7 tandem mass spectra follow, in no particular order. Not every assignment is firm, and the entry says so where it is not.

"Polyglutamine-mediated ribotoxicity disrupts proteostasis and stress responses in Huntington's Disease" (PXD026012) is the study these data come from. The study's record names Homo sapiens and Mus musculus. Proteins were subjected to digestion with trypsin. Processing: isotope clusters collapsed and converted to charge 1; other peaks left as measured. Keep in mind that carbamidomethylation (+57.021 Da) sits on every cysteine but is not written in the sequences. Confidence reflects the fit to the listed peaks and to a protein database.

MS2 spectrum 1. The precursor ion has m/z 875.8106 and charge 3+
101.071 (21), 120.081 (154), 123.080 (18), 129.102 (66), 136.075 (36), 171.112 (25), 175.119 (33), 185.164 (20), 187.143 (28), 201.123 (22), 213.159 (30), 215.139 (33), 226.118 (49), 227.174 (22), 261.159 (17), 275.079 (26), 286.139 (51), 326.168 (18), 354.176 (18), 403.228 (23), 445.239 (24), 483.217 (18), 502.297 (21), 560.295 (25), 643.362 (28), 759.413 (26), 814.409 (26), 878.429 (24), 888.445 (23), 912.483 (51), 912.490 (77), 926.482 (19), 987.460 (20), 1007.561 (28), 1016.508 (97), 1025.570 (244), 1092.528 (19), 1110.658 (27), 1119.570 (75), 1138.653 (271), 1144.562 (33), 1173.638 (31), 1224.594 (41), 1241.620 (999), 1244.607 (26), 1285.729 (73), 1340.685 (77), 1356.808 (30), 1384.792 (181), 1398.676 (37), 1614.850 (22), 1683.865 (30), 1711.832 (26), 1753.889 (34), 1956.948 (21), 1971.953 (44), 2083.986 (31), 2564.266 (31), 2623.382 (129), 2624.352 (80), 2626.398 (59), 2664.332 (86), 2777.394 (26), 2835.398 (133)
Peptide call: SSGLPRNTVILFVPQQEAWVVER [0.99]
Mods: none; Explained intensity: 65%; Protein match: Stomatin-like protein 2, mitochondrial (Stoml2, Q99JB2); Location: 29-51
Annotated peaks: 1241.620 y10 | 1138.653 b11 | 1025.570 b10 | 1384.792 b13 | 120.081 immonium F | 1016.508 y8 | 1340.685 y11 | 912.490 b9 | 1285.729 b12 | 226.118 internal PQ | 1224.594 y10-NH3 | 175.119 y1 | 1144.562 y9 | 213.159 internal VI | 1007.561 b10-H2O | 643.362 b12²⁺ | 1110.658 a11 | 759.413 y6 | 171.112 internal GL | 403.228 y3 | 888.445 y7 | 227.174 internal IL | 201.123 internal TV | 502.297 y4 | 101.071 immonium Q | 185.164 internal VI-CO | 354.176 internal PQQ | 483.217 internal PQQE | 261.159 internal LF

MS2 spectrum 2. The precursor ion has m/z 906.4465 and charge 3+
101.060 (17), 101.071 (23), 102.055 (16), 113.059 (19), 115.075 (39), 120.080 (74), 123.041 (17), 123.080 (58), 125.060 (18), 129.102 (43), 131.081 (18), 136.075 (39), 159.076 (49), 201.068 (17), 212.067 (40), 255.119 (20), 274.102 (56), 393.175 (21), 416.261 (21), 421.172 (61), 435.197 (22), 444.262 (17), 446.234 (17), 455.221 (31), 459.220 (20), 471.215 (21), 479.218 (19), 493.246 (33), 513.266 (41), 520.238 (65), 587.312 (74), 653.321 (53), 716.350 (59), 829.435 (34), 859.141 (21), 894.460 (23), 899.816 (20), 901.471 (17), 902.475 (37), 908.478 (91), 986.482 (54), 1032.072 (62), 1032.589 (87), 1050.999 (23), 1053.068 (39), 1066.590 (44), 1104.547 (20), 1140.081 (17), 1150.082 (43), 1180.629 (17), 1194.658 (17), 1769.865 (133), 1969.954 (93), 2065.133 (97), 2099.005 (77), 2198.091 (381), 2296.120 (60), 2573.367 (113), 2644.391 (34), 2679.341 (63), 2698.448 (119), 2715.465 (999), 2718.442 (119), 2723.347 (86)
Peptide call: SADFVVESIGSEVGTLGFAIEGPSQAK with a sodium ion in place of a proton (+21.982 Da) (unlocalised) [0.40]
Annotated peaks: 2198.091 y22 | 1769.865 y18 | 1969.954 y20 | 2099.005 y21 | 120.080 immonium F | 587.312 y6 | 520.238 b5 | 421.172 b4 | 716.350 y7 | 274.102 b3 | 159.076 b2 | 129.102 y1-H2O | 513.266 y5-NH3 | 829.435 y8 | 101.071 immonium Q | 393.175 a4 | 1104.547 y11 | 131.081 a2 | 1140.081 y23-H2O²⁺ | 102.055 immonium E

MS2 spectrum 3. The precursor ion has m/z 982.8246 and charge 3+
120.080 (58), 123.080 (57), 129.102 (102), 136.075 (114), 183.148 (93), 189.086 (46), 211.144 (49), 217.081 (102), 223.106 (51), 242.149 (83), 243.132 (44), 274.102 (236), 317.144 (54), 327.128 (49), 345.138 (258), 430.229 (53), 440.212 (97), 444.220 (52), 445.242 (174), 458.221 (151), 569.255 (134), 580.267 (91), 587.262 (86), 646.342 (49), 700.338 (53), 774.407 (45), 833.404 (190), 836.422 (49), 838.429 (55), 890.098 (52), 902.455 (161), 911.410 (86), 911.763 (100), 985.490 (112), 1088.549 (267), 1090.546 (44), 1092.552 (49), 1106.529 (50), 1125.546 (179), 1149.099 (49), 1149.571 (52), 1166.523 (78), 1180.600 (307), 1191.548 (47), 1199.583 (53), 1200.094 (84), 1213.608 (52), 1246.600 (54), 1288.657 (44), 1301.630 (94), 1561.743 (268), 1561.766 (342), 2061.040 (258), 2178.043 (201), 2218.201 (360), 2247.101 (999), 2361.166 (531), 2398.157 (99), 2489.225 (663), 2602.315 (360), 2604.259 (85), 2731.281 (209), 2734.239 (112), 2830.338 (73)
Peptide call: SEGALELADVSAELPGLKWM(ox)PGVSQW(diox)K [0.75]
Annotated peaks: 2247.101 y20 | 2489.225 y22 | 2602.315 y23 | 1561.766 y13 | 1180.600 y21²⁺ | 1088.549 y19²⁺ | 2061.040 y18 | 345.138 b4 | 274.102 b3 | 833.404 y7 | 1125.546 b12-H2O | 902.455 y15²⁺ | 458.221 b5 | 569.255 b6-H2O | 985.490 b10 | 129.102 y1-H2O | 217.081 b2 | 440.212 b5-H2O | 183.148 internal LP-CO | 580.267 y4 | 587.262 b6 | 242.149 internal GAL | 1166.523 y9 | 317.144 a4 | 700.338 b7 | 430.229 a5 | 211.144 internal LP | 327.128 b4-H2O | 189.086 a2 | 243.132 internal LE

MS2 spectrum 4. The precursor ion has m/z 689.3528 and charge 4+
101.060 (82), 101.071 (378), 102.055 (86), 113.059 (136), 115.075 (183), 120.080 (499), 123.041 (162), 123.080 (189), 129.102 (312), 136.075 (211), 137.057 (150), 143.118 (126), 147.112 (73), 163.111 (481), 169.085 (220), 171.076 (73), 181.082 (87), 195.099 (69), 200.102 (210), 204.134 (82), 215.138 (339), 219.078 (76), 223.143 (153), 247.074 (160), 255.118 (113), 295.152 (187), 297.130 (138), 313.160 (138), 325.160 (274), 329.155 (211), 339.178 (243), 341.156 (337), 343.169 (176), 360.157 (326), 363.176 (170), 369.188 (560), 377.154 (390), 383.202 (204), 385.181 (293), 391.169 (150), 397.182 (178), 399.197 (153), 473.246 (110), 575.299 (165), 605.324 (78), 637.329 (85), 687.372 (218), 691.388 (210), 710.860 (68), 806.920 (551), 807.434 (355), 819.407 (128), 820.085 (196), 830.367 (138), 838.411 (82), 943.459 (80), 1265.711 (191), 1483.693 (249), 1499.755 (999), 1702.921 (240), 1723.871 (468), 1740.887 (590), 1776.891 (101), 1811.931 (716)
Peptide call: EIGPNDGFLAQLCQLNDRLAK(cr)EGK [0.30]
Annotated peaks: 1499.755 y12 | 1811.931 y15 | 1740.887 y14 | 806.920 y13²⁺ | 120.080 immonium F | 1723.871 y14-NH3 | 101.071 immonium Q | 215.138 a2 | 129.102 y1-H2O | 830.367 b8 | 102.055 a1 | 204.134 y2 | 943.459 b9 | 147.112 y1

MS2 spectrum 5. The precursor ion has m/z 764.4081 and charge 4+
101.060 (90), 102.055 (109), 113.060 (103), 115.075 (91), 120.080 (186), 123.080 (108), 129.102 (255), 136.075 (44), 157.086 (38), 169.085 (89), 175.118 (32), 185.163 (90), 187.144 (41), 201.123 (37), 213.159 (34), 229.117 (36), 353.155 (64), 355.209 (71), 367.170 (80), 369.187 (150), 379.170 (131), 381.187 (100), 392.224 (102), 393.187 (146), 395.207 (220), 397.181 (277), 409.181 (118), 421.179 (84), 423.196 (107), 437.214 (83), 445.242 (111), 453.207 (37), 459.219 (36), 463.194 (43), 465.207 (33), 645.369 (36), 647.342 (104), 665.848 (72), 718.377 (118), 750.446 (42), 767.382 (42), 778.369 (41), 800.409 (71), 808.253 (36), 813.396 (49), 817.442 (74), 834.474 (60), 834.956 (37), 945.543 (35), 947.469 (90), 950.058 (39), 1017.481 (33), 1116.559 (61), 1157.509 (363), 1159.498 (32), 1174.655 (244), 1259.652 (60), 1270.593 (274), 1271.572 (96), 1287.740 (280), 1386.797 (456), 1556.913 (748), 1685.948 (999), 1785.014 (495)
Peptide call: no reliable match

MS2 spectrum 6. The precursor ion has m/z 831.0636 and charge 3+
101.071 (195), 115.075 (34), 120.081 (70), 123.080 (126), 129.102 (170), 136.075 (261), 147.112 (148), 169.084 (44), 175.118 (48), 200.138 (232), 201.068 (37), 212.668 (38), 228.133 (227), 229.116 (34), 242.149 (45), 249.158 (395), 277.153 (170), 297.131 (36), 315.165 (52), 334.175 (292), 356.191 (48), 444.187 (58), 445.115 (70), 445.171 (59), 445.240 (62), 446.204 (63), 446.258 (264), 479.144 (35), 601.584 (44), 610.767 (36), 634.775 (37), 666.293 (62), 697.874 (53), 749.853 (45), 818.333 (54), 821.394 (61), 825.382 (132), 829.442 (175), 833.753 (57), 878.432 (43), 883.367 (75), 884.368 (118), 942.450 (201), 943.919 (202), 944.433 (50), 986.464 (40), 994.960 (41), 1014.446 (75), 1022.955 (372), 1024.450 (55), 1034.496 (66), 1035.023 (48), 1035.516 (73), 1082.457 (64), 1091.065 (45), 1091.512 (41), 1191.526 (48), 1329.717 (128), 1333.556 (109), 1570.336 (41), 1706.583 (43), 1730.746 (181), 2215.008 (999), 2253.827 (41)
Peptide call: not identified

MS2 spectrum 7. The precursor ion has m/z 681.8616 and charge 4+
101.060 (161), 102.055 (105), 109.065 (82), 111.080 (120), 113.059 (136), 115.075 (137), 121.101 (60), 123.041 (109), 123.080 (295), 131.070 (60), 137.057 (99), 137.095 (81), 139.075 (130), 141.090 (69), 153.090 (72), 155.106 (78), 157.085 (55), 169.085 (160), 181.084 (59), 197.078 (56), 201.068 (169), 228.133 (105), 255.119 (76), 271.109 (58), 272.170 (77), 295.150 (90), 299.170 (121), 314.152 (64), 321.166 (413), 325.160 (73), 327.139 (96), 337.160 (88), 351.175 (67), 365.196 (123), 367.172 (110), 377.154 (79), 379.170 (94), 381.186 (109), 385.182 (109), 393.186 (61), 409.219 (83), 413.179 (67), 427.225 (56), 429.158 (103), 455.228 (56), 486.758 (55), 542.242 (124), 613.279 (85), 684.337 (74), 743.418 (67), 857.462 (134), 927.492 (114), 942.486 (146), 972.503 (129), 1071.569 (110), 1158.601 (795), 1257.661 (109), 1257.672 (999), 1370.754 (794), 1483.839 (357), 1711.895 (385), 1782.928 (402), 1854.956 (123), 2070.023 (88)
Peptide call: none found